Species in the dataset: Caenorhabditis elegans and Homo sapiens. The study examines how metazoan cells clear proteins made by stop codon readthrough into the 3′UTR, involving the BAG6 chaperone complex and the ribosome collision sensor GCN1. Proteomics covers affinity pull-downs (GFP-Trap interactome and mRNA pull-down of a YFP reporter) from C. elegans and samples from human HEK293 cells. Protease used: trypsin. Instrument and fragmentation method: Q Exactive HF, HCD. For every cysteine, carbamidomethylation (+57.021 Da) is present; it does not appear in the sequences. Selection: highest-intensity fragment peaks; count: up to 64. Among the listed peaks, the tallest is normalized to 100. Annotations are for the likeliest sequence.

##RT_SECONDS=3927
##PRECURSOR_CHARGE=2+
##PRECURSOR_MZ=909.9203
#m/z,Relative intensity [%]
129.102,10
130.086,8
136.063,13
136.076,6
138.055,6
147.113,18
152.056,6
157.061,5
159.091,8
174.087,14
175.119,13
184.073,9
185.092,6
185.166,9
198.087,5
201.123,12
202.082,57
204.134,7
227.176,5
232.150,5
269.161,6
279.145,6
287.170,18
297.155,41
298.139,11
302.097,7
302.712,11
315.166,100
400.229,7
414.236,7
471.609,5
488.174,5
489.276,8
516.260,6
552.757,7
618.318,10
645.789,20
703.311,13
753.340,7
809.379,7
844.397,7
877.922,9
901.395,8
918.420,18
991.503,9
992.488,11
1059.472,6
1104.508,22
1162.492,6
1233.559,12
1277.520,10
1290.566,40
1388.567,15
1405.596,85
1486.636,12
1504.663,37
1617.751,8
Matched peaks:
315.166 b3
1405.596 y12
202.082 b2
297.155 b3-H2O
1290.566 y11
1504.663 y13
1104.508 y9
645.789 y11²⁺
287.170 a3
918.420 y8
147.113 y1
1388.567 y12-NH3
174.087 a2
703.311 y12²⁺
201.123 internal SL
1233.559 y10
298.139 b3-NH3
618.318 y5
129.102 y1-H2O
184.073 b2-H2O
489.276 y4
159.091 W immonium
130.086 y1-NH3
901.395 b8
1617.751 y14
414.236 b4
204.134 y2
302.097 internal N[+0.9840]GE
809.379 y14²⁺
552.757 y9²⁺
488.174 internal N[+0.9840]GEW
Interpretation: NSLVN[+0.9840]GEWGNEEREGK
Estimated confidence: confident, 99%
Runners-up: -
Monoisotopic mass: 1817.8180 Da
Error: +4.4 ppm
Share of listed intensity explained: 76%
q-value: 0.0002
Species: Caenorhabditis elegans
Observed mass: 1817.826 Da
Stretches of unproven order: N1-S2, G9-E11, R13-E14